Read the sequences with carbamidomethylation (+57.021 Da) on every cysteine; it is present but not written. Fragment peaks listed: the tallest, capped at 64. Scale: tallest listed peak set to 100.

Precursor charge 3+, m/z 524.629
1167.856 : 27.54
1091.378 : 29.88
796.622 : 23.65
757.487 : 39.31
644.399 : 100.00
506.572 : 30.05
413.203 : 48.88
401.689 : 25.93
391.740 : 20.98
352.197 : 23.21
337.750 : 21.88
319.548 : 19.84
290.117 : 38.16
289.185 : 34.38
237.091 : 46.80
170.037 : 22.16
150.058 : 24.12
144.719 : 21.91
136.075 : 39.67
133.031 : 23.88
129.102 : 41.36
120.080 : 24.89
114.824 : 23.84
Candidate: TGMLPTVDIIELAAK 90%
PTMs: none
Chemical formula: C70H122N16O22S
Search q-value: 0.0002
From protein: Pyridoxine kinase (pdxK, P39610)
Taxon: Bacillus subtilis
Measured neutral mass: 1570.865 Da
Stretches of unproven order: T1-M3, L4-D8, I10-L12, A13-K15
What each peak is:
644.399: y6
413.203: internal PTVD
129.102: y1-H2O
757.487: y7
290.117: b3
289.185: y3

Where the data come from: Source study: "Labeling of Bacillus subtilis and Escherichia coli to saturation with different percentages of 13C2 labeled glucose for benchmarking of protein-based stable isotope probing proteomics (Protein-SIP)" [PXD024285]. The study's record names Escherichia coli and Bacillus subtilis subsp. subtilis 6051-HGW. Recorded for this sample: strain: ATCC 6051; material: cells; medium: Bacillus minimal medium with glucose; treatment: glucose-2-13C labeling; dose: 0% 13C2 glucose (natural abundance). The protease used was trypsin. Instrument = Q Exactive Plus; fragmentation = HCD.